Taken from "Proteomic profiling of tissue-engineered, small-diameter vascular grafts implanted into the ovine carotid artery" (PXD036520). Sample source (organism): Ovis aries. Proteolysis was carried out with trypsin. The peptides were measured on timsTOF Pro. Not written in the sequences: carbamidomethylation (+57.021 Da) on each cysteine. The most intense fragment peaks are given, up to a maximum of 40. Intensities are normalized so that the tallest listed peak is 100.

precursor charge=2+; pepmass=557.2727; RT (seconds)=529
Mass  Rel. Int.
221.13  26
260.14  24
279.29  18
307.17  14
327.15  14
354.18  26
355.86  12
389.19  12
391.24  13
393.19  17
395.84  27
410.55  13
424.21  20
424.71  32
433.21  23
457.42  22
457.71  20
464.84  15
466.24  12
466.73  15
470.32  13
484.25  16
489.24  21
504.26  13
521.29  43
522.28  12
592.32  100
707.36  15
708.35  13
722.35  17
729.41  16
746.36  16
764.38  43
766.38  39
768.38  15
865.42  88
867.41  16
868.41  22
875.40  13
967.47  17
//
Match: FTTGDAMSKR
Match confidence: 99%
Could also be: none
Mods: none
Elemental formula: C46H76N14O16S
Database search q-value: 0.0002
Taxon: Ovis aries
Precursor neutral mass: 1112.531 Da
Stretches of unproven order: F1-T2, M7-R10
Fragment matches: 221.13 a2; 354.18 y6++; 424.21 y8-H2O++; 424.71 y8-NH3++; 433.21 y8++; 504.26 y4-NH3; 521.29 y4; 592.32 y5; 707.36 y6; 746.36 y7-H2O; 764.38 y7; 865.42 y8